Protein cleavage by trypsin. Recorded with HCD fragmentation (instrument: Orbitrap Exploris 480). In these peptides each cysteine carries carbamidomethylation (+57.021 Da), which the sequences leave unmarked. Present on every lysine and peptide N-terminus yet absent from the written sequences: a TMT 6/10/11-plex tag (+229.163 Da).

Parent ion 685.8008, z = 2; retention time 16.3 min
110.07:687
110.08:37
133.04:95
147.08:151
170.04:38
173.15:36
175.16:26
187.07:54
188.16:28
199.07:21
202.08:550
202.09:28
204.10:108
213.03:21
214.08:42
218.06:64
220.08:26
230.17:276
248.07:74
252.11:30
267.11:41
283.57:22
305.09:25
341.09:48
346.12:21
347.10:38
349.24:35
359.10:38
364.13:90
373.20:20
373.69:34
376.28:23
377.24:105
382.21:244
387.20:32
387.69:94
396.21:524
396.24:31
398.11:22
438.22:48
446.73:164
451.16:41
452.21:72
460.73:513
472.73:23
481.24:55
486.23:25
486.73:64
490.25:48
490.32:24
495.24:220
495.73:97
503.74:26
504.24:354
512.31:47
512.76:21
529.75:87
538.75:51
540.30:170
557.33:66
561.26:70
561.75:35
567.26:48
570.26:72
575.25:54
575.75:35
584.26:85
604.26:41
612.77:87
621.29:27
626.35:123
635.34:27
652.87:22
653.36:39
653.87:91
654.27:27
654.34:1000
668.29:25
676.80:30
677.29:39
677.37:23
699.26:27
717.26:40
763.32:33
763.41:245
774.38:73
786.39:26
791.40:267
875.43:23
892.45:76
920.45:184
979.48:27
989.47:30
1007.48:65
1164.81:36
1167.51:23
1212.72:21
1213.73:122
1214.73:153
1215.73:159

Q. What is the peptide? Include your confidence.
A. FYNHESCGQ (0.99)

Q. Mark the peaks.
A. 654.34 [b3], 110.07 [immonium H], 396.21 [b4^2+], 460.73 [b5^2+], 504.24 [b6^2+], 230.17 [whole tag], 791.40 [b4], 763.41 [a4], 495.24 [b6-H2O^2+], 920.45 [b5], 540.30 [b2], 147.08 [y1], 626.35 [a3], 204.10 [y2], 377.24 [b1], 495.73 [b6-NH3^2+], 133.04 [immonium C(cam)], 387.69 [b4-NH3^2+], 364.13 [y3], 612.77 [b8^2+], 584.26 [b7^2+], 892.45 [a5], 248.07 [internal SC], 774.38 [b4-NH3], 452.21 [b5-NH3^2+], 1007.48 [b6], 218.06 [internal CG], 187.07 [y2-NH3], 575.25 [b7-H2O^2+], 512.31 [a2], 604.26 [b8-NH3^2+], 267.11 [internal HE], 451.16 [y4], 717.26 [y6], 677.29 [precursor-NH3^2+], 347.10 [y3-NH3], 575.75 [b7-NH3^2+], 349.24 [a1], 387.20 [b4-H2O^2+], 989.47 [b6-H2O], 252.11 [internal NH], 676.80 [precursor-H2O^2+], 699.26 [y6-H2O], 979.48 [a6], 220.08 [internal SC-CO], 305.09 [internal SCG], 1167.51 [b7], 346.12 [y3-H2O]

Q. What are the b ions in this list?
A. b1, b2, b3, b4, b5, b6, b7 and b8.